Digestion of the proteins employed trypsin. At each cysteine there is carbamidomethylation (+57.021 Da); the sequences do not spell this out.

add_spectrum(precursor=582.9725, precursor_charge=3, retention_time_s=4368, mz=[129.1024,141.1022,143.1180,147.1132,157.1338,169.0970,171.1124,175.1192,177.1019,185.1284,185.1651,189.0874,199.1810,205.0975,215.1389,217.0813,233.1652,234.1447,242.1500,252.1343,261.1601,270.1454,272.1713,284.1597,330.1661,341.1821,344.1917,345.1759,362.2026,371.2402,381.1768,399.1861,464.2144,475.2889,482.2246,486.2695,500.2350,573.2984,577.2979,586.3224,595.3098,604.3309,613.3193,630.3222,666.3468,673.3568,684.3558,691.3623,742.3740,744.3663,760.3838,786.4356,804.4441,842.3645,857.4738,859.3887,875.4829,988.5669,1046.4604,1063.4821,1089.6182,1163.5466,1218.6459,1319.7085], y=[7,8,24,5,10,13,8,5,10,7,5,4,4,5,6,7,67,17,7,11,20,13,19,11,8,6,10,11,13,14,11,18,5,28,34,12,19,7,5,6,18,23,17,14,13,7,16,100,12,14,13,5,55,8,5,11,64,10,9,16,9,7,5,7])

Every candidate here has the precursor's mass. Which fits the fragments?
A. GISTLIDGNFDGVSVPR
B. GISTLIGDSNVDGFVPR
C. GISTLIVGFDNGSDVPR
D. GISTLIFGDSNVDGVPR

Choice C (GISTLIVGFDNGSDVPR). Match counts for b and y ions: 4 for A, 4 for B, 10 for C and 4 for D.

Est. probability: 99%
Peak assignments: 175.1192 [y(1)]; 272.1713 [y(2)]; 371.2402 [y(3)]; 486.2695 [y(4)]; 573.2984 [y(5)]; 630.3222 [y(6)]; 744.3663 [y(7)]; 859.3887 [y(8)]; 1063.4821 [y(10)]; 171.1124 [b(2)]; 842.3645 [y(8)-NH3]; 1046.4604 [y(10)-NH3]; 341.1821 [b(4)-H2O]; 143.1180 [a(2)]; 577.2979 [prec-NH3+++]